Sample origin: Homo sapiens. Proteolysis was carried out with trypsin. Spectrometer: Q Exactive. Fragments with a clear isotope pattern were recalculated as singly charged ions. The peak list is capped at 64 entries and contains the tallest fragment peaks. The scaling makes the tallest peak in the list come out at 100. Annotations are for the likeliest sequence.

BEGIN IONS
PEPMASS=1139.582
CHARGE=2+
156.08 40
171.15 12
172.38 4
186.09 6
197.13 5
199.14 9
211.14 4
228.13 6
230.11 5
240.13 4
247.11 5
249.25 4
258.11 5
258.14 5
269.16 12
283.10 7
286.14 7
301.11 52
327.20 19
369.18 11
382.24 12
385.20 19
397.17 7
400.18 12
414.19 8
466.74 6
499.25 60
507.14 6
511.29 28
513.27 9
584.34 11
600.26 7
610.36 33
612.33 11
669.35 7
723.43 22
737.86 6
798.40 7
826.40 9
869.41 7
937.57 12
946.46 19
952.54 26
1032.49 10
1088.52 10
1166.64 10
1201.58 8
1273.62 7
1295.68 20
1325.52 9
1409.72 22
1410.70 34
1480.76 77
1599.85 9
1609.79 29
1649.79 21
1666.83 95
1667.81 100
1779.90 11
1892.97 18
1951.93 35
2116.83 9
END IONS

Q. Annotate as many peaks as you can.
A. 156.08 [y1 +H], 269.16 [y2 +L], 382.24 [y3 +I], 511.29 [y4 +E], 610.36 [y5 +V], 723.43 [y6 +I], 952.54 [y8 +TQ], 1166.64 [y10 +DV], 1295.68 [y11 +E], 1409.72 [y12 +N], 1480.76 [y13 +A], 1609.79 [y14 +E], 1666.83 [y15 +G], 1779.90 [y16 +I], 1951.93 [y18 +GD], 199.14 [b2 +VV], 327.20 [b3 +Q], 499.25 [b5 +GD], 612.33 [b6 +I], 669.35 [b7 +G], 798.40 [b8 +E], 1649.79 [y15-NH3], 171.15 [a2], 584.34 [a6], 186.09 [internal QG], 228.13 [internal VQ], 230.11 [internal TQ], 258.11 [internal GEA], 286.14 [internal GDI], 301.11 [internal QGD], 400.18 [internal VQGD], 414.19 [internal QGDI]

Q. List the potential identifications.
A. VVQGDIGEANEDVTQIVEILH (prob. 99%)

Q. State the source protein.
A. ATP-dependent RNA helicase DDX42 (DDX42, Q86XP3), residues 459 to 479.

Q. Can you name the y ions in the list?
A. y1, y2, y3, y4, y5, y6, y8, y10, y11, y12, y13, y14, y15, y16 and y18.